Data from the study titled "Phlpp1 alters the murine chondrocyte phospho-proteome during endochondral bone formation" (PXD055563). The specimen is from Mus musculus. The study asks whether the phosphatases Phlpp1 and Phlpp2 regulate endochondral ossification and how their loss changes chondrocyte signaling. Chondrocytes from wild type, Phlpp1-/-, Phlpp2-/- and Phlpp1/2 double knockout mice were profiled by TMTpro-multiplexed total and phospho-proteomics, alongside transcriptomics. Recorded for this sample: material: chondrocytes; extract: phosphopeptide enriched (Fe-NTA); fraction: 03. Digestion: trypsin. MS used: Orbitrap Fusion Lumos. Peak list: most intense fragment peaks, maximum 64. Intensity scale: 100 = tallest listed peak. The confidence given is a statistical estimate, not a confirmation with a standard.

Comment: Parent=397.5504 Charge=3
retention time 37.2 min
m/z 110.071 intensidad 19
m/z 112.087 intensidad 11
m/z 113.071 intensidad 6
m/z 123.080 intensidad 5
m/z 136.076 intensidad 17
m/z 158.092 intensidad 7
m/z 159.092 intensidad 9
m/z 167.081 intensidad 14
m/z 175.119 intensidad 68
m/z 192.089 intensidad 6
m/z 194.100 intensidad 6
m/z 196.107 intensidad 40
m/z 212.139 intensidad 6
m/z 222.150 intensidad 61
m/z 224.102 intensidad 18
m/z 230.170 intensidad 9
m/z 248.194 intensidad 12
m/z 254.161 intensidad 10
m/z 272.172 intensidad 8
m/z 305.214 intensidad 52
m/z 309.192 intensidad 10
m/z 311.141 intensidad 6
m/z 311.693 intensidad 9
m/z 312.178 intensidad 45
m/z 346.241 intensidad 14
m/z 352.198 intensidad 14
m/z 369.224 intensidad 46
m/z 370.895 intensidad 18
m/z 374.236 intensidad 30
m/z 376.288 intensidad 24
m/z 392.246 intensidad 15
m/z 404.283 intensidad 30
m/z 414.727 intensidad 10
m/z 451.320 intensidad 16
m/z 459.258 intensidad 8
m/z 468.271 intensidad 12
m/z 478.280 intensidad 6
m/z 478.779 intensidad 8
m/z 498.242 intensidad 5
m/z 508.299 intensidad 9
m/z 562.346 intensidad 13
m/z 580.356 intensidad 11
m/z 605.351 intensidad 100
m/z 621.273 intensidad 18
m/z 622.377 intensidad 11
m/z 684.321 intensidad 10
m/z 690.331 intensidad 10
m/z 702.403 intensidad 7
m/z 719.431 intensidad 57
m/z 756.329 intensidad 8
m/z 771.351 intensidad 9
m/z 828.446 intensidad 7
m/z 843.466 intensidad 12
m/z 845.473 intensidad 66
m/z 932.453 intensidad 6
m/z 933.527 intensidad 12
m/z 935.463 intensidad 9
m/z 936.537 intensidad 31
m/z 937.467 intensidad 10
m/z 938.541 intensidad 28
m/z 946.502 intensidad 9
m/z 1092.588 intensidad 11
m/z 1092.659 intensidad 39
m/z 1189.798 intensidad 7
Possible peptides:
  (tmtpro)-S(ph)PRPPPR	favoured, 75%
  (tmtpro)-S(ph)PPRPPR	outside chance, 20%
Observed mass: 1189.629 Da
Peak annotations for the leading candidate: 175.119 -> y1; 272.172 -> y2; 369.224 -> y3; 622.377 -> y5; 311.693 -> y5^2; 719.431 -> y6; 158.092 -> y1-NH3; 254.161 -> y2-H2O; 352.198 -> y3-NH3; 605.351 -> y5-NH3; 702.403 -> y6-NH3; 112.087 -> R-NH3 immonium; 305.214 -> whole tag